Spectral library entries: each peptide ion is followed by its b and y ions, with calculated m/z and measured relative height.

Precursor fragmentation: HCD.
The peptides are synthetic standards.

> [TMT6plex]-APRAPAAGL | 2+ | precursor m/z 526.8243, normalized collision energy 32
132.102 | 32% = y1
189.123 | 65% = y2
260.160 | 28% = y3
301.207 | 100% = b1
313.203 | 35% = b4++
361.729 | 5% = b5++
397.248 | 26% = b6++
398.260 | 2% = b2
428.250 | 39% = y5
432.766 | 55% = b7++
461.277 | 55% = b8++
499.287 | 15% = y6
554.361 | 14% = b3
625.398 | 9% = b4
655.389 | 2% = y7
752.441 | 63% = y8
793.488 | 4% = b6
864.525 | 9% = b7
921.547 | 4% = b8

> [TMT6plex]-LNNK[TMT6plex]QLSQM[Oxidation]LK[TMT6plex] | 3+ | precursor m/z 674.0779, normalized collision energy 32
343.254 | 35% = b1
376.276 | 60% = y1
457.297 | 10% = b2
464.803 | 25% = b4++
489.360 | 30% = y2
528.832 | 80% = b5++
585.374 | 100% = b6++
628.890 | 85% = b7++
636.395 | 25% = y3
692.919 | 75% = b8++
764.454 | 25% = y4
766.437 | 20% = b9++
782.468 | 10% = y9++
822.979 | 15% = b10++
839.490 | 15% = y10++
851.486 | 25% = y5
964.570 | 5% = y6
1092.628 | 5% = y7

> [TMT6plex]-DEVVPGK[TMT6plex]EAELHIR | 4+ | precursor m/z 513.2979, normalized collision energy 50
175.119 | 16% = y1
213.135 | 2% = y3++
288.203 | 5% = y2
345.197 | 46% = b1
425.262 | 5% = y3
474.240 | 100% = b2
538.346 | 7% = y4
573.308 | 27% = b3
641.377 | 5% = y9++
667.389 | 2% = y5
672.377 | 2% = b4
689.904 | 2% = y10++
738.426 | 3% = y6
739.438 | 2% = y11++
813.461 | 3% = b11++
867.468 | 1% = y7